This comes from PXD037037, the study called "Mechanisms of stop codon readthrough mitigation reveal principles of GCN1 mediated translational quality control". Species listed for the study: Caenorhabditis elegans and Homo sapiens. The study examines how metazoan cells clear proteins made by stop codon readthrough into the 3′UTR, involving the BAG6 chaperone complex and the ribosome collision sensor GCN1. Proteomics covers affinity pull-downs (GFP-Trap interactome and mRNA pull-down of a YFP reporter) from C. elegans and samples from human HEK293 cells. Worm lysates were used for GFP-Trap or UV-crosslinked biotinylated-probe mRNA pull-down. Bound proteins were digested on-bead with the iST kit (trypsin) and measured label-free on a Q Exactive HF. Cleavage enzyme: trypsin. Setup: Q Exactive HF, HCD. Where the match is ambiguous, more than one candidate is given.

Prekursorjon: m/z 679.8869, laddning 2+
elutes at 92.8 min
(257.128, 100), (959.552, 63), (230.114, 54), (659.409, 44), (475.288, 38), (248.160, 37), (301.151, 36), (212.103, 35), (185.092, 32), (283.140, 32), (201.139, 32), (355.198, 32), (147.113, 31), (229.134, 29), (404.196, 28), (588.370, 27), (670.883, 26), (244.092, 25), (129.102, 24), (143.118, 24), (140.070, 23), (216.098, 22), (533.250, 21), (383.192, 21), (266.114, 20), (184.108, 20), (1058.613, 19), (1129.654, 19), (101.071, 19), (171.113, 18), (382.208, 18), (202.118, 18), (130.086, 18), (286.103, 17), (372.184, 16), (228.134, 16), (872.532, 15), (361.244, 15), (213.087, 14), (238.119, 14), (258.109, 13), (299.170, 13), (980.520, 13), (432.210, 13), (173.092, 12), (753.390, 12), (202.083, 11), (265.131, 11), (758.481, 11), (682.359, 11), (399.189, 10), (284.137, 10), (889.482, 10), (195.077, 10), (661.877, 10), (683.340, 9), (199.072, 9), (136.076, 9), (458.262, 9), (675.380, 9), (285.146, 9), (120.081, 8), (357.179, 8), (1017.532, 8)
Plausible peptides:
#1 QTAVSNVALNLTK (99%)
Modified residues: none
Chemical formula: C58H103N17O20
Monoisotopic mass: 1357.7565 Da
Precursor error: +2.0 ppm
Share of listed intensity explained: 55%
Cleavages seen: 10 of 12
Protein match: Probable glycerol-3-phosphate dehydrogenase, mitochondrial (gpdh-3, P90795)
Species: Caenorhabditis elegans
Measured neutral mass: 1357.759 Da
Peak labels:
(257.128, 100) [?], (959.552, 63) [y9], (230.114, 54) [b2], (659.409, 44) [y6], (475.288, 38) [y4], (248.160, 37) [y2], (301.151, 36) [b3], (212.103, 35) [b2-H2O], (185.092, 32) [?], (283.140, 32) [b3-H2O], (201.139, 32) [?], (355.198, 32) [?], (147.113, 31) [y1], (229.134, 29) [?], (404.196, 28) [?], (588.370, 27) [y5], (670.883, 26) [parent-H2O++], (244.092, 25) [?], (129.102, 24) [y1-H2O], (143.118, 24) [internal AV-CO], (140.070, 23) [?], (216.098, 22) [?], (533.250, 21) [?], (383.192, 21) [b4-NH3], (266.114, 20) [?], (184.108, 20) [?], (1058.613, 19) [y10], (1129.654, 19) [y11], (101.071, 19) [a1], (171.113, 18) [internal AV], (382.208, 18) [b4-H2O], (202.118, 18) [a2], (130.086, 18) [y1-NH3], (286.103, 17) [?], (372.184, 16) [?], (228.134, 16) [internal LN], (872.532, 15) [?], (361.244, 15) [y3], (213.087, 14) [b2-NH3], (238.119, 14) [?], (258.109, 13) [?], (299.170, 13) [internal ALN], (980.520, 13) [b10-H2O], (432.210, 13) [?], (173.092, 12) [internal TA], (753.390, 12) [b8-H2O], (202.083, 11) [internal SN], (265.131, 11) [?], (758.481, 11) [y7], (682.359, 11) [?], (399.189, 10) [?], (284.137, 10) [?], (889.482, 10) [?], (195.077, 10) [?], (661.877, 10) [?], (683.340, 9) [b7-NH3], (199.072, 9) [?], (136.076, 9) [?], (458.262, 9) [y4-NH3], (675.380, 9) [?], (285.146, 9) [?], (120.081, 8) [?], (357.179, 8) [?], (1017.532, 8) [?]